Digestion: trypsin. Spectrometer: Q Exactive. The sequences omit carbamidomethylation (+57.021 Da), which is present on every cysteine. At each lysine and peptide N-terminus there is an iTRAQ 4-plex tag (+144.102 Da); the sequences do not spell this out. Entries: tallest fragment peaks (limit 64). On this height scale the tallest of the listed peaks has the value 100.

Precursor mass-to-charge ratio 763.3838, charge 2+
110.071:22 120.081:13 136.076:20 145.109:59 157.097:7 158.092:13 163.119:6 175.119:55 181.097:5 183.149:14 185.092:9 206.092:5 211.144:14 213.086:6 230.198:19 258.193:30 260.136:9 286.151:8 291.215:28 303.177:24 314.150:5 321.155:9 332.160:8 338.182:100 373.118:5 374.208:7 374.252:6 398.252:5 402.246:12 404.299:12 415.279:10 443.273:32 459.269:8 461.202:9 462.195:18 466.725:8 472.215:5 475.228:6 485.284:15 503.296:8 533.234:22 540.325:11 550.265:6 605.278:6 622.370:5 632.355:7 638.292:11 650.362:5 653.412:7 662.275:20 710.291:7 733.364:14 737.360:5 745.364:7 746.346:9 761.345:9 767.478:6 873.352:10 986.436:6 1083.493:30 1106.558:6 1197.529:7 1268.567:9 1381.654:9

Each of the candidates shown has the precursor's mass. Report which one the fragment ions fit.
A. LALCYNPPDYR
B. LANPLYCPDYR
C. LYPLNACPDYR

Answer: B
Series b and y, matched ions: 7 for A, 13 for B and 6 for C.

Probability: 0.99
Marked peaks: 175.119 y1 | 338.182 y2 | 550.265 y4 | 710.291 y5 | 873.352 y6 | 986.436 y7 | 1083.493 y8 | 1197.529 y9 | 1268.567 y10 | 258.193 b1 | 443.273 b3 | 540.325 b4 | 653.412 b5 | 158.092 y1-NH3 | 321.155 y2-NH3 | 533.234 y4-NH3 | 230.198 a1 | 415.279 a3 | 183.149 internal-PL-CO | 185.092 internal-PD-CO | 211.144 internal-PL | 213.086 internal-PD | 373.118 internal-CPD | 374.208 internal-PLY | 136.076 immonium Y | 145.109 tag ion